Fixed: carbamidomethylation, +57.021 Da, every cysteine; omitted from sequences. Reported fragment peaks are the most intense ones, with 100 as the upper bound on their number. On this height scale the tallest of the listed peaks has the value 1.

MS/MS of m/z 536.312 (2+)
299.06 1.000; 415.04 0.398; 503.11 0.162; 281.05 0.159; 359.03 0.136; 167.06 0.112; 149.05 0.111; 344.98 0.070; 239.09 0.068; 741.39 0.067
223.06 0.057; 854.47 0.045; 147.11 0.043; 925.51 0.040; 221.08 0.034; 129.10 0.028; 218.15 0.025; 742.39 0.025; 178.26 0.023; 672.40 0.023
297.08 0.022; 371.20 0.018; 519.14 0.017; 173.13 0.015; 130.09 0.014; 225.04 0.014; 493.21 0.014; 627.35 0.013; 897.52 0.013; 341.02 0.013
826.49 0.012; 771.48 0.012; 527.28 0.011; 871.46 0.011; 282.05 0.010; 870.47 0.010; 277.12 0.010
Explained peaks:
147.11,y1 +K
218.15,y2 +A
627.35,b5
741.39,b6 +N
371.20,b6++
854.47,b7 +L
925.51,b8 +A
129.10,y1-H2O
130.09,y1-NH3
826.49,a7
897.52,a8
Suggested sequence: LRDEINLAK - 0.90
Modified residues: none | Elemental formula: C46H82N14O15 | Monoisotopic mass: 1070.6084 Da | Share of listed intensity explained: 11% | Bond coverage: 4 of 8 | Protein match: Stromal interaction molecule 1 (Stim1, P70302) | Taxon: Mus musculus | Neutral mass: 1070.609 Da | Order not fixed by the main ion series: L1-I5

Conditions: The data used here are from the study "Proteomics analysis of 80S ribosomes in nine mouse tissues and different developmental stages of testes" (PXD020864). Sample source (organism): Mus musculus. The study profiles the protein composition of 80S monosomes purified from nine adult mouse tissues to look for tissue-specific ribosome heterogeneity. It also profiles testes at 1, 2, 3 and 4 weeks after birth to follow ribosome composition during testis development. Sample conditions: material: testis; time: 4 weeks postnatal; extract: 80S ribosome (monosome) proteins. Digestion: trypsin. Instrument and fragmentation method: Orbitrap Fusion Lumos, HCD.